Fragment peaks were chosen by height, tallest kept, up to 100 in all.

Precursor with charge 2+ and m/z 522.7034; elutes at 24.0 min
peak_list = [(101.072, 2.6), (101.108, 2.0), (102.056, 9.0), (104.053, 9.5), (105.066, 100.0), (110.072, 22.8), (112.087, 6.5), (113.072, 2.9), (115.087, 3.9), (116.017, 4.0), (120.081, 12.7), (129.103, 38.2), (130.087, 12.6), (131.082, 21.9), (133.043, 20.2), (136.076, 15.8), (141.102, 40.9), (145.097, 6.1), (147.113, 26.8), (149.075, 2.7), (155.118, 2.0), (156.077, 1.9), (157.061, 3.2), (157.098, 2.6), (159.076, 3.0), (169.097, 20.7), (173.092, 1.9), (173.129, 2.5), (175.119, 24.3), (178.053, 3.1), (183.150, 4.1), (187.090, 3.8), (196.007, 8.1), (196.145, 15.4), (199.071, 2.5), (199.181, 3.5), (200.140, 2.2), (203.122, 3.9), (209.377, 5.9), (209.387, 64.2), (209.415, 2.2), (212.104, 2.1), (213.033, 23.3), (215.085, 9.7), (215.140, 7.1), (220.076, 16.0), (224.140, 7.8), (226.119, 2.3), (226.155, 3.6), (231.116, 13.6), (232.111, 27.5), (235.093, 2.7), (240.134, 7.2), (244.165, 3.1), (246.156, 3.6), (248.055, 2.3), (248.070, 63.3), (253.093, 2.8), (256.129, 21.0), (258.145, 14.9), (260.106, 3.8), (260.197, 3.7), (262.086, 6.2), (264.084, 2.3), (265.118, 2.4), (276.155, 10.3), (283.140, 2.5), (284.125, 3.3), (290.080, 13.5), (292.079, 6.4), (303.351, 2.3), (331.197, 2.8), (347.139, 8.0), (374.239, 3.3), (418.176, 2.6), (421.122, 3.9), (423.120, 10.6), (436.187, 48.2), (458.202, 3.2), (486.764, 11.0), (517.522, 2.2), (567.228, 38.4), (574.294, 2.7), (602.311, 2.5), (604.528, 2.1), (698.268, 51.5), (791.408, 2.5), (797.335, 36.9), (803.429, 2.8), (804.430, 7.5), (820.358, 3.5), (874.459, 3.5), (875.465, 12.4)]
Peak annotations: 101.108 (imm. K) | 102.056 (imm. E) | 104.053 (imm. M) | 129.103 (y1-18) | 130.087 (y1-17) | 133.043 (imm. C(cam)) | 147.113 (y1) | 220.076 (a2) | 248.070 (b2) | 258.145 (y2-18) | 276.155 (y2) | 347.139 (b3) | 418.176 (y3-18) | 421.122 (internal MC(cam)E) | 423.120 (internal MMC(cam)) | 436.187 (y3) | 567.228 (y4) | 698.268 (y5) | 797.335 (y6)
Call: SC(cam)VMMC(cam)EK
Conf.: 99%
Next best: none
Modified residues: carbamidomethylation on C2 and carbamidomethylation on C6; Formula: C39H69N11O14S4; Error: +1.4 ppm; Bonds covered: 6 of 7; Observed mass: 1043.392 Da; Residues whose order the peaks leave open: S1-C2

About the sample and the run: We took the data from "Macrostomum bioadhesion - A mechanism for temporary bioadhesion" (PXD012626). The sample analysed here came from Macrostomum lignano. The sample: strain: DV1; material: tail tissue; extract: deglycosylated. Digestion was done with trypsin. Instrument: Q Exactive; fragmentation: HCD.